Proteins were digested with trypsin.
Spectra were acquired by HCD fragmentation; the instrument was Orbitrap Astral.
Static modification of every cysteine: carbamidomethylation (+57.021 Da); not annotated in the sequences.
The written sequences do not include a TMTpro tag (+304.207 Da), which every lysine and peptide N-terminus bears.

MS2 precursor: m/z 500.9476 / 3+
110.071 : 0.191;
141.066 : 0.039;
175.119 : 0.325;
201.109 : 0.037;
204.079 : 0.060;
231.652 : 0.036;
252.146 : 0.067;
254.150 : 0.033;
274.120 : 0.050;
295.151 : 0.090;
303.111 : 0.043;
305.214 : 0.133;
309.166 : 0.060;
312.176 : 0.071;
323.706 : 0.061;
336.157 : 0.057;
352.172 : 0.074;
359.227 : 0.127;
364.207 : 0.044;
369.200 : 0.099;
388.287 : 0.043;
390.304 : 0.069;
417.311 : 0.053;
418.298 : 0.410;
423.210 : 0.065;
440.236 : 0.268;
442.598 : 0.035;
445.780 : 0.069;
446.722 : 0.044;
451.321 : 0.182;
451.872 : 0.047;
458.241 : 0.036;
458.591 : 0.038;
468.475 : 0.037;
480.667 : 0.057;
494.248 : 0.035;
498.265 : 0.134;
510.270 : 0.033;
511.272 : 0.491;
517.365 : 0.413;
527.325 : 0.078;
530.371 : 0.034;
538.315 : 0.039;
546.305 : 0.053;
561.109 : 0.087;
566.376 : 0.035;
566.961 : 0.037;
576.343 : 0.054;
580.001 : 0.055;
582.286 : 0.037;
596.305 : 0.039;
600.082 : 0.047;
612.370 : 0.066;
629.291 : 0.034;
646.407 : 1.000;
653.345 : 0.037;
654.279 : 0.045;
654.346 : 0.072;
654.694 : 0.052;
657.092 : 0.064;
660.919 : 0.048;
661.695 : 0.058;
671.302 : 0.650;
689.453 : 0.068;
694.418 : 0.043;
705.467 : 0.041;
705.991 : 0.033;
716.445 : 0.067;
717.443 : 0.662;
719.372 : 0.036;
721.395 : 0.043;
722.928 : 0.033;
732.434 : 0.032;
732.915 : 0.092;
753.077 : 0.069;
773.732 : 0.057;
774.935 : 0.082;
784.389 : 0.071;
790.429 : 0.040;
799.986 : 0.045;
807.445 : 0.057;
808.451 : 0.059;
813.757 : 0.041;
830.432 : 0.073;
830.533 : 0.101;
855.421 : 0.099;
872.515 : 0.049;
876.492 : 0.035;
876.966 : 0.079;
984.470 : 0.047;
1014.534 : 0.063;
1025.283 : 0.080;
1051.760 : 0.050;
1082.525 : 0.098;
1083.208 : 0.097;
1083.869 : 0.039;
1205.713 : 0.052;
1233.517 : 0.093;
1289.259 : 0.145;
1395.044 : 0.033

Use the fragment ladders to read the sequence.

Taking the precursor at m/z 500.9476 with its charge of 3+, we get a neutral mass of 1499.821 Da.

The y series is read from the C-terminus and starts from water plus a proton (19.018):
y1 175.119: +156.101 = R
y2 312.176: +137.057 = H
y3 369.200: +57.024 = G
y4 440.236: +71.036 = A
y5 511.272: +71.036 = A
y6 671.302: +160.030 = C(+57.02)
y7 784.389: +113.087 = L/I
y8 855.421: +71.032 = A
y9 984.470: +129.049 = E
Intact peptide (MH+) less the final y ion: 516.36 = a gap (could be L/I + V, after taking off the terminal +304.21, in either order)

b ladder, starting at 1.007 for a proton, read from the N-terminus:
b1 418.298: +417.291 = L/I with the terminal +304.21
b2 517.365: +99.067 = V
b3 646.407: +129.042 = E
b4 717.443: +71.036 = A
b5 830.533: +113.090 = L/I

Peptide matched to the spectrum: LVEALCAAGHR, computed mass 1499.820 Da. Caveat: nothing in these steps tells L from I.

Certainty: near certain, 99%
Explained peaks:
ion	m/z
y1	175.119
y2	312.176
y3	369.200
y4	440.236
y5	511.272
y6	671.302
y6^2	336.157
y7	784.389
y8	855.421
y9	984.470
b1	418.298
b2	517.365
b3	646.407
b4	717.443
b5	830.533
y2-NH3	295.151
y3-NH3	352.172
y4-NH3	423.210
y5-NH3	494.248
y6-NH3	654.279
a1	390.304
a4	689.453
int LC	274.120
int CAA	303.111
immonium H	110.071
tag ion	305.214